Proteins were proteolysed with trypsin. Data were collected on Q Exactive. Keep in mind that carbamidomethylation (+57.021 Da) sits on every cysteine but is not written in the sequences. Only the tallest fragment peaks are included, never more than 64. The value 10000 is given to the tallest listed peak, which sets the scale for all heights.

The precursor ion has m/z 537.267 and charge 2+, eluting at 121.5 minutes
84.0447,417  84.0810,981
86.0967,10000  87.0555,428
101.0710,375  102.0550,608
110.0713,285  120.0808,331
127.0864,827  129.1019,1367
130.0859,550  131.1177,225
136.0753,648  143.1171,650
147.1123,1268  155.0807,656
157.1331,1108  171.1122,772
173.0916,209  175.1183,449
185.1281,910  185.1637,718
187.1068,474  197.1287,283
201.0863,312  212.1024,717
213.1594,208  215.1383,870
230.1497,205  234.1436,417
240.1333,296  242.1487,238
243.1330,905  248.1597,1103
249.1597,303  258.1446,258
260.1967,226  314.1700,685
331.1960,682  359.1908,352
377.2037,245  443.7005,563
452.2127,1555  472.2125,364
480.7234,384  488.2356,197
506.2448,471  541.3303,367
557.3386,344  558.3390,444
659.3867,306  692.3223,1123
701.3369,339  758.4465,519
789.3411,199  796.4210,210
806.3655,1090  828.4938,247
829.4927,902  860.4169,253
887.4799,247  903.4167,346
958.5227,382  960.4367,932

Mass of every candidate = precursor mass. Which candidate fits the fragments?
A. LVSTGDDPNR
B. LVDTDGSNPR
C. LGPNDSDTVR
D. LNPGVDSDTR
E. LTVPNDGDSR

It is C, LGPNDSDTVR. b and y ions with a match: 4 for A, 4 for B, 8 for C, 4 for D and 4 for E.

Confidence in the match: 99%
What each peak is:
imm. L/I 86.0967
y8^2 452.2127
y6 692.3223
y7 806.3655
y9 960.4367
internal-GP-CO 127.0864
b2 171.1122
internal-PN 212.1024
internal-GP 155.0807
a2 143.1171
y8-NH3^2 443.7005
y1 175.1183
imm. N 87.0555
y9^2 480.7234
y9-NH3^2 472.2125
y8 903.4167
y7-NH3 789.3411